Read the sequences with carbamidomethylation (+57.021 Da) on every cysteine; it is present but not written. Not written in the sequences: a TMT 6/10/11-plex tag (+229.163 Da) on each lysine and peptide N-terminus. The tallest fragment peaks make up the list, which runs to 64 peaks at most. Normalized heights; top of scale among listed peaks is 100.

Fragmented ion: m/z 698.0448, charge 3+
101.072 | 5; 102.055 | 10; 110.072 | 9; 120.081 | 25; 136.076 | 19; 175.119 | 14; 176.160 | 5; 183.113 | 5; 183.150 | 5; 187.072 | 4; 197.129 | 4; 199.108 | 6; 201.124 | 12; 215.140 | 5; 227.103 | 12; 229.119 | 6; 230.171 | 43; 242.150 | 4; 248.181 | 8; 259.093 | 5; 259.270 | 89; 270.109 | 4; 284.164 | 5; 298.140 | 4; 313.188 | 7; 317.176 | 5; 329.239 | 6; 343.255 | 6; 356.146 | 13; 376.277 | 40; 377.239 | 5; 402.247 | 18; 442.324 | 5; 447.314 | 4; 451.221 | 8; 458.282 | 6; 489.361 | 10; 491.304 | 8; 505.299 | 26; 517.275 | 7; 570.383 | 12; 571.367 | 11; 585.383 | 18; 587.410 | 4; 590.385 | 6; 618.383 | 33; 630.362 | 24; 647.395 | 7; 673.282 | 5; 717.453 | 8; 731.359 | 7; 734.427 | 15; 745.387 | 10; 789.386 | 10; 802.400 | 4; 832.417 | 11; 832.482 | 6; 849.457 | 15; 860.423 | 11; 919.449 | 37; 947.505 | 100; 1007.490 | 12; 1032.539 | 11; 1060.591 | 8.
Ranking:
1. FQIVDDIISSDIDINR (confidence 99%)
Calculated mass: 2091.1051 Da; Error: +3.6 ppm; Intensity explained: 50%; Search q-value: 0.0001; From protein: Phosphosulfolactate synthase (yitD, O06739); Species: Bacillus subtilis; Observed mass: 2091.113 Da; Residues the ladder does not order: I14-N15
Labelled peaks: Q immonium (101.072), F immonium (120.081), y1 (175.119), internal IS-H2O (183.113), internal IS (201.124), internal DI (229.119), whole tag (230.171), internal QI (242.150), b1 (377.239), y3 (402.247), y8-H2O^2 (451.221), b2 (505.299), y4 (517.275), a3 (590.385), b3 (618.383), y5 (630.362), b4 (717.453), y6 (745.387), y7 (832.417), b5 (832.482), y8 (919.449), b6 (947.505), y9 (1032.539), b7 (1060.591)

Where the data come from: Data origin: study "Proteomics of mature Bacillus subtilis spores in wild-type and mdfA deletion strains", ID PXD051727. Sample: Bacillus subtilis PY79. Experimental condition: strain: PY79; material: mature spores; extract: high pH reversed-phase peptide fraction; fraction: 3. Protein cleavage by trypsin. Instrument used: Orbitrap Fusion.